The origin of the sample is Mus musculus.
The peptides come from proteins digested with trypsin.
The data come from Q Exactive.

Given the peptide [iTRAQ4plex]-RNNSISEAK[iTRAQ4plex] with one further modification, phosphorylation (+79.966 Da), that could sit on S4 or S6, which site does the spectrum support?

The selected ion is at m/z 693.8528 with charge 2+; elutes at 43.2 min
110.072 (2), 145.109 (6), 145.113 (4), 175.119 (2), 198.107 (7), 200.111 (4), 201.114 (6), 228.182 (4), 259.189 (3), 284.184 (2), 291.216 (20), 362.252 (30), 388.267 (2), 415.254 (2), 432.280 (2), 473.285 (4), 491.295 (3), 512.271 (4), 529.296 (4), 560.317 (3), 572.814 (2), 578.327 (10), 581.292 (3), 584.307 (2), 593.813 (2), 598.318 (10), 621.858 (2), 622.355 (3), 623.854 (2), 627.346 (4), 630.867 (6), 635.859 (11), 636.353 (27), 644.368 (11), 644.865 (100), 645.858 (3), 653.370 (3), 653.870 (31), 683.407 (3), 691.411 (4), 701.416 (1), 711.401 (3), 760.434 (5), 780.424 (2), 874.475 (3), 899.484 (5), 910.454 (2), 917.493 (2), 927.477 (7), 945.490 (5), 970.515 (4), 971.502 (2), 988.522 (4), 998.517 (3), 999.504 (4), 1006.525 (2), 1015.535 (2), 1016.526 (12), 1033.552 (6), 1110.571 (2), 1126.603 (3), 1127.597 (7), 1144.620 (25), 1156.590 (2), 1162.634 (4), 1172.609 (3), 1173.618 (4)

The modification is located at S4, i.e. [iTRAQ4plex]-RNNS[Phospho]ISEAK[iTRAQ4plex]. S4 accounts for y4 at 578.327 and y5 at 691.411, which S6 cannot do.

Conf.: 99%
Fragment assignments: 644.865 (precursor-H3PO4 2+); 362.252 (y2); 291.216 (y1); 598.318 (b4-H3PO4); 578.327 (y4); 927.477 (b7-H3PO4); 145.109 (whole tag); 760.434 (y6-H3PO4); 691.411 (y5); 529.296 (b3); 988.522 (y8-H3PO4); 512.271 (b3-NH3); 473.285 (y3-H2O); 874.475 (y7-H3PO4); 711.401 (b5-H3PO4); 491.295 (y3); 998.517 (b8-H3PO4); 560.317 (y4-H2O); 415.254 (b2)